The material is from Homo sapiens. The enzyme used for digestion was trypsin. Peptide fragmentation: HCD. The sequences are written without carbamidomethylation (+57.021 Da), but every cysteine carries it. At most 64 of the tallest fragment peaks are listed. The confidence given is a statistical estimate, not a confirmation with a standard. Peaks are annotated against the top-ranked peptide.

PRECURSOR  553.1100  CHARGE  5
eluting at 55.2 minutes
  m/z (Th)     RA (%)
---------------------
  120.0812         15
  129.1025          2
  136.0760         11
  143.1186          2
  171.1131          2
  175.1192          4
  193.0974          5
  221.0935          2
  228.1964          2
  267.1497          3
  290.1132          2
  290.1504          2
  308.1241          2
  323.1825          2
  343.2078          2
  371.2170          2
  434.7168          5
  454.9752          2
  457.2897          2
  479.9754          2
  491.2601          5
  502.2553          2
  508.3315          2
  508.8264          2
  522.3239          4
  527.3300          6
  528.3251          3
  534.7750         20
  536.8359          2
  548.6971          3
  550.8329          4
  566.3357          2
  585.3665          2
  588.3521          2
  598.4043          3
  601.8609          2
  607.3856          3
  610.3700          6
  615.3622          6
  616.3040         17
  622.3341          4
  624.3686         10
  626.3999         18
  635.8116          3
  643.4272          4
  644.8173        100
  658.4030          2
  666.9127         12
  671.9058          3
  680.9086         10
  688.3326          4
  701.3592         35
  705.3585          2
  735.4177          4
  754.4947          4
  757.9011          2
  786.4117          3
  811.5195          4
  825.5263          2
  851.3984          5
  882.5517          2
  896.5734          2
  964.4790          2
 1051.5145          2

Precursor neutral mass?
2760.514 Da, where the mass equals 5 times (m/z − 1.00728).

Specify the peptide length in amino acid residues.
It has 24 residues.

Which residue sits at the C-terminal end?
Arginine, R.

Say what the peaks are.
ion	m/z
y10++	644.82
y11++	701.36
y8++	534.78
b6	626.40
y9++	616.30
imm(F)	120.08
imm(Y)	136.08
b13++	680.91
b12++	624.37
b12-H2O++	615.36
b5	527.33
internal GY-CO	193.10
y6-NH3	851.40
y7++	491.26
y6++	434.72
b10++	522.32
y5-NH3	688.33
y1	175.12
b7	754.49
y13++	786.41
b13-H2O++	671.91
a6	598.40
y10-H2O++	635.81
internal GYS	308.12
y6+++	290.15
b8	825.53
y5	705.36
y4-NH3	502.26
internal GY	221.09
b3	343.21
internal GYS-H2O	290.11
b9	896.57
y8-NH3	1051.51
internal AV	171.11
y12++	757.90
y7-NH3	964.48
internal AV-CO	143.12
y3-NH3	371.22

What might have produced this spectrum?
- VSRLAVKAAFFGLLGYSLYWMGRR (99%)

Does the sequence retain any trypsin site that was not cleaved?
3 in total, after R3, K7 and R23.

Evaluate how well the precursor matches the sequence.
The calculated m/z equals 553.1083; accordingly, the error equals +3.1 ppm.

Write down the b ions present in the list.
b3, b5, b6, b7, b8, b9, b10, b12 and b13.